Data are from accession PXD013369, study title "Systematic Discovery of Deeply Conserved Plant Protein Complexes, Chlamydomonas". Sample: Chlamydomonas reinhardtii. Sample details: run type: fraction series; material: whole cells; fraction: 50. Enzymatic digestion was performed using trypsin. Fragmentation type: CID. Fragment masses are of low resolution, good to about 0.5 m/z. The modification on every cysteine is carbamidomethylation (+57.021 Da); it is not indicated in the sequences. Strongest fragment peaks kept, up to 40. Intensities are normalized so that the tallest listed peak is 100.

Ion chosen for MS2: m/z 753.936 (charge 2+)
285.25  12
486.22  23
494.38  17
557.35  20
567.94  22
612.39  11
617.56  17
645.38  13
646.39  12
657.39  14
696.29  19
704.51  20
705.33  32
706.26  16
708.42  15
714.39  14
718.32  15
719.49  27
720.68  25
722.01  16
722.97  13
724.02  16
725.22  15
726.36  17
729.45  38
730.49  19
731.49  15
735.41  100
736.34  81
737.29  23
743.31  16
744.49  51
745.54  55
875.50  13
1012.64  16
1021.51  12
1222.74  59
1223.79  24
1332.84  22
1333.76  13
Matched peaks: {"b3": 285.25, "b9^2": 494.38, "b10^2": 567.94, "b11^2": 617.56, "y12^2": 718.32, "b7-NH3": 743.31, "parent-H2O^2": 744.49, "y7": 875.50, "y8": 1012.64, "y10": 1222.74, "y10 isotope": 1223.79, "b12": 1332.84, "b12 isotope": 1333.76}
Suggested sequence: AGRPLHQQVFVVR
Reliability: almost certain
Other contenders: none
Monoisotopic mass: 1505.8579 Da
Cleavages seen: 8 of 12
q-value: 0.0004
Protein's organism: Chlamydomonas reinhardtii
Measured neutral mass: 1505.857 Da
Order not fixed by the main ion series: G2-R3, P4-L5, Q7-V9